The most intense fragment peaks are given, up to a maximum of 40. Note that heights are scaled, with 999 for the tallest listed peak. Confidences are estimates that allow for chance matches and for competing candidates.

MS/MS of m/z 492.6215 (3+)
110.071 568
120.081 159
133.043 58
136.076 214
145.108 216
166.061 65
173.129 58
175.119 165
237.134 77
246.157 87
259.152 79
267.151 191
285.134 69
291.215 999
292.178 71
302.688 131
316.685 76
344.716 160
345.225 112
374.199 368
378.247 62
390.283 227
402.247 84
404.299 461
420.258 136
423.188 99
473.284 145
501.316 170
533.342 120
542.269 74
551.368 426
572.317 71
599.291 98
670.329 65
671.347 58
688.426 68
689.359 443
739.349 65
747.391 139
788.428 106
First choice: [iTRAQ4plex]-TVQTDVHFLK[iTRAQ4plex]
Certainty: firm, 99%
Formula: C62[13C]6H110N16[15N]2O18
Calculated monoisotopic mass: 1474.8387 Da
Error: +2.7 ppm
Matched intensity: 59%
Backbone bonds with an ion: 8 of 9
Neutral mass: 1474.843 Da
Ion assignments: 291.22: y1 | 404.30: y2 | 551.37: y3 | 688.43: y4 | 344.72: y4 2+ | 246.16: b1 | 345.23: b2 | 473.28: b3 | 689.36: b5 | 788.43: b6 | 671.35: b5-H2O | 237.13: internal VH | 285.13: internal HF | 110.07: immonium H | 120.08: immonium F | 145.11: intact tag

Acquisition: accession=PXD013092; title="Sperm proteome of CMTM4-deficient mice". The specimen is from Mus musculus. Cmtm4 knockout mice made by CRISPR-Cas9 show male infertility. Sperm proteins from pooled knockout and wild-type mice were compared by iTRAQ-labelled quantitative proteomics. The sample: material: sperm; itraq mix: Cmtm4 knockout and wild type. Protease used: trypsin. Instrument used: Q Exactive.